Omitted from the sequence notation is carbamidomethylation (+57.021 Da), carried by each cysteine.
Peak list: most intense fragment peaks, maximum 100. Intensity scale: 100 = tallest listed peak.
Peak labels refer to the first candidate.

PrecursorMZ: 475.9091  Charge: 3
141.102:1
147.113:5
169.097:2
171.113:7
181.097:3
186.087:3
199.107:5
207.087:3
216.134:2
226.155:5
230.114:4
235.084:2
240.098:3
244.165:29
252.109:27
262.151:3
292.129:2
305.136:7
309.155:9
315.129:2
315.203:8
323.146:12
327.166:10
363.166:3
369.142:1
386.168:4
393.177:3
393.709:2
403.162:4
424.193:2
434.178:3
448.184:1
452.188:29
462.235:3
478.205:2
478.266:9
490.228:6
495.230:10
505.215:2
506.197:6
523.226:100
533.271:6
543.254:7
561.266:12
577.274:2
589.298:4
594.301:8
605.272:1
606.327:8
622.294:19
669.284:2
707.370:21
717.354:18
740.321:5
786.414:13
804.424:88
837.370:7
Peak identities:
int. AP-28 141.102
y1 147.113
int. AP 169.097
int. AV 171.113
int. PT-18 181.097
int. NA 186.087
int. PT 199.107
y2-18 226.155
int. TQ 230.114
b2-17 235.084
y2 244.165
b2 252.109
int. QY 292.129
b3-18 305.136
int. PTQ-18 309.155
int. NAE 315.129
y3 315.203
b3 323.146
int. PTQ 327.166
int. QYA 363.166
int. NAEA 386.168
int. TQY 393.177
y7-18^2 393.709
a4 424.193
b4-18 434.178
b4 452.188
y4 478.266
int. PTQY 490.228
a5 495.230
b5-18 505.215
b5-17 506.197
b5 523.226
int. PTQYA 561.266
y5-17 589.298
a6 594.301
b6-17 605.272
y5 606.327
b6 622.294
y6 707.370
y7-18 786.414
y7 804.424
ID: HNAEAVPTQYAPK
Certainty: almost certain, 99%
Could also be: none found
PTMs: none | Chemical formula: C63H96N18O20 | Precursor error: +0.5 ppm | Share of listed intensity explained: 88% | Backbone bonds with an ion: 11 of 12 | Precursor neutral mass: 1424.705 Da | Stretches of unproven order: H1-N2

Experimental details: Biological source: Caenorhabditis elegans. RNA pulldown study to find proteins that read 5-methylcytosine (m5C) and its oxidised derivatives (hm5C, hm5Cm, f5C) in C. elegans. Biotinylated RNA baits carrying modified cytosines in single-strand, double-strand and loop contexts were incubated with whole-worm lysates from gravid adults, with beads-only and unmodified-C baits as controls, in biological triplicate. Experimental condition: material: whole worm lysate, RNA bait pulldown; time: gravid adult; medium: NGM plates with E. coli HB101. The proteins were cleaved with trypsin. The mass spectrometer used for acquisition was Q Exactive. The software merged each recognised isotope cluster into one peak at charge 1.